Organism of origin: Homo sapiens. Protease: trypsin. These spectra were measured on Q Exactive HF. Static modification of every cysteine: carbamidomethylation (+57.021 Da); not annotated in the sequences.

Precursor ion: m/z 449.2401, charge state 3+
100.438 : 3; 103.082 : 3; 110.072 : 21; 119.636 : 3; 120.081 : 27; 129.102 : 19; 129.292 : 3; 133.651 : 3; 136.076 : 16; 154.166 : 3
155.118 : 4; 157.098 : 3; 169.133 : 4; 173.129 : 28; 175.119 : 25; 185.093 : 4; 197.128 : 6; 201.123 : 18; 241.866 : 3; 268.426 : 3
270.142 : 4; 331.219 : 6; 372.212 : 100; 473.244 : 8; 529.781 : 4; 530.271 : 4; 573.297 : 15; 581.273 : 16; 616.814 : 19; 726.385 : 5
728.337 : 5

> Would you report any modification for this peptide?
No modification to report.

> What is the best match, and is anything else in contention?
LSSLSDPVSERR
Confidence: 99%

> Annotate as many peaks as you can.
372.212	y6²⁺
173.129	a2
175.119	y1
616.814	y11²⁺
201.123	b2
573.297	y10²⁺
473.244	y8²⁺
197.128	PV internal
331.219	y2
726.385	y6-NH3
529.781	y9²⁺
169.133	PV-CO internal
270.142	b3-H2O
530.271	y4-NH3

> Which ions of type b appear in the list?
b2.

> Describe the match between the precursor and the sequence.
The error is -0.9 ppm, given a calculated m/z of 449.2405.

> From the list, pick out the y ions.
y1, y2, y6, y8, y9, y10 and y11.

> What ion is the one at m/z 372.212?
The peak at m/z 372.212 is the ion y6²⁺, which here means the last 6 residues (PVSERR), charge 2+.